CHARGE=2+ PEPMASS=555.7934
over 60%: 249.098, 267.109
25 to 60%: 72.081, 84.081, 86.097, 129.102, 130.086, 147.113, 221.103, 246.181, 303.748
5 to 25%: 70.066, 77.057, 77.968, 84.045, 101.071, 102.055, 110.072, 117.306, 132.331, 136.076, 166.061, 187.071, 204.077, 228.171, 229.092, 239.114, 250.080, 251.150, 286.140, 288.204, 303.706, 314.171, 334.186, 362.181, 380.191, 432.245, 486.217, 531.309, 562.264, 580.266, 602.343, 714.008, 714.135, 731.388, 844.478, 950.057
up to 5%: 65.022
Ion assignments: 147.113 is y1 +K, 246.181 is y2 +V, 432.245 is y4 +GE, 531.309 is y5 +V, 602.343 is y6 +A, 731.388 is y7 +E, 844.478 is y8 +I, 267.109 is b2 +EH, 380.191 is b3 +I, 580.266 is b5 +EA, 129.102 is y1-H2O, 130.086 is y1-NH3, 228.171 is y2-H2O, 249.098 is b2-H2O, 362.181 is b3-H2O, 562.264 is b5-H2O, 102.055 is a1, 239.114 is a2, 187.071 is internal-GE, 251.150 is internal-HI, 286.140 is internal-VGE, 314.171 is internal-IEA, 72.081 is imm. V, 84.045 is imm. E-H2O, 84.081 is imm. K-NH3, 86.097 is imm. L/I, 110.072 is imm. H
Candidates, best first:
- EHIEAVGEVK | 0.99
Mods: none; Formula: C48H79N13O17; Theoretical neutral mass: 1109.5717 Da; Bonds covered: 7 of 9; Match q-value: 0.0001; Observed mass: 1109.572 Da; Order not fixed by the main ion series: E1-H2, G7-E8

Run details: Sample species: Fructobacillus tropaeoli. Recorded for this sample: strain: CRL 2034; material: cell-free extract; medium: MRSf; time: 24 h growth; extract: size-exclusion chromatography selenium peak fraction, trypsin digest. Peptides were generated by digestion with trypsin. The instrument was Q Exactive HF, and the fragmentation method was HCD.